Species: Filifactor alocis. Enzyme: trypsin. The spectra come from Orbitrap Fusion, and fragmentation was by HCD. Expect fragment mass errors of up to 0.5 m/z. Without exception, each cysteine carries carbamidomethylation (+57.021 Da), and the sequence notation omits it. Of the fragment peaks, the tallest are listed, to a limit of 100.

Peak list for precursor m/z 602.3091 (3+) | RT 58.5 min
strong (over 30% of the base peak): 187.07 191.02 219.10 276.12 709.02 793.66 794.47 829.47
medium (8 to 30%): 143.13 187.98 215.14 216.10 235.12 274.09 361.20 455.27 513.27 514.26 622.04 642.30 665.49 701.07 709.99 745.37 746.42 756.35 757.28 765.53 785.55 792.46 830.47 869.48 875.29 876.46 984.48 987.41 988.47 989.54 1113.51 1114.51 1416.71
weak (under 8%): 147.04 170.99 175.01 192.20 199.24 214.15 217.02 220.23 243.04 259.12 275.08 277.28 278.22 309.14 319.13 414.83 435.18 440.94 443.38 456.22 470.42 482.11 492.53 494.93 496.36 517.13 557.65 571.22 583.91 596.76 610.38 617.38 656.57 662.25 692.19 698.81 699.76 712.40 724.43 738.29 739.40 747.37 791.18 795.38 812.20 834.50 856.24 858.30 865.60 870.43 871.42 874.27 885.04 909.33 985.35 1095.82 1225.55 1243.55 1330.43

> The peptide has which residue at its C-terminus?
K = lysine.

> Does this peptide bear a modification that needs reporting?
Nope.

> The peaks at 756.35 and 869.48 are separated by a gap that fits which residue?
The residue matching the gap of 113.13 is leucine or isoleucine (L/I), residue mass 113.08.

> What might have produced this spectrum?
FAGLSSEEDLNEPLRK
Certainty: 0.99

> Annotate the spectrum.
709.02  y12^2+
793.66  y14^2+
191.02  a2
829.47  y15^2+
276.12  b3
219.10  b2
513.27  y4
665.49  y11^2+
756.35  y6
1113.51  y9
1114.51  y9 M+1
984.48  y8
765.53  y13^2+
514.26  y4 M+1
757.28  y6 M+1
642.30  y5
1416.71  y12
622.04  y10^2+
361.20  a4
869.48  y7
692.19  b7
985.35  y8 M+1
147.04  y1
739.40  y6-NH3
435.18  y7^2+
870.43  y7 M+1
1225.55  y10-NH3

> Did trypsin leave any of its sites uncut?
n = 1; after R15.

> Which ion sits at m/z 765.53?
The ion y13^2+ accounts for m/z 765.53: the last 13 residues (LSSEEDLNEPLRK), charge 2+.

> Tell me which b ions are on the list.
b2, b3 and b7.

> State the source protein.
Magnesium transporter MgtE (mgtE, D6GTE7), residues 274 to 289.